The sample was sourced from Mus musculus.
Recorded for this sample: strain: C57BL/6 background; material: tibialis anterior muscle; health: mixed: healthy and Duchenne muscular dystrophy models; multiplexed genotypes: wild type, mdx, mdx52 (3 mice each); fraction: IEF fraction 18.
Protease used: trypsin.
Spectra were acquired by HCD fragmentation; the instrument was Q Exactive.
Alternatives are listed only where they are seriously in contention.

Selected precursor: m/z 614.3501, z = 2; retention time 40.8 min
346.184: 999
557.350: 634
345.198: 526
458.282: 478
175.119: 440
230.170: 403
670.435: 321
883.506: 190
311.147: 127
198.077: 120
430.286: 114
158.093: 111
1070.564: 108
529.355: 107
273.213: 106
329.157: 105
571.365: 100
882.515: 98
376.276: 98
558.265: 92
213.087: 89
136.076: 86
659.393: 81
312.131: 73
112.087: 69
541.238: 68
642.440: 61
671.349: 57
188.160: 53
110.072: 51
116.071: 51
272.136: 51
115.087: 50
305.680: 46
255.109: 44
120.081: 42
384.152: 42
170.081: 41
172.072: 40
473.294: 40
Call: (+229.16)-DLVLPDGNR
Match probability: 99%
PTMs: a TMT 6/10/11-plex tag on the N-terminus; Elemental formula: C50[13C]4H91N14[15N]O17; Matched intensity: 79%; Species: Mus musculus
Fragment annotation:
- y1, 175.119
- y3, 346.184
- y5, 558.265
- y6, 671.349
- y8, 883.506
- b1, 345.198
- b2, 458.282
- b3, 557.350
- b4, 670.435
- b6, 882.515
- y1-NH3, 158.093
- y2-NH3, 272.136
- y3-NH3, 329.157
- y5-NH3, 541.238
- a2, 430.286
- a3, 529.355
- a4, 642.440
- int. GN, 172.072
- int. PD, 213.087
- int. PDGN, 384.152
- imm(R-NH3), 112.087
- whole tag, 230.170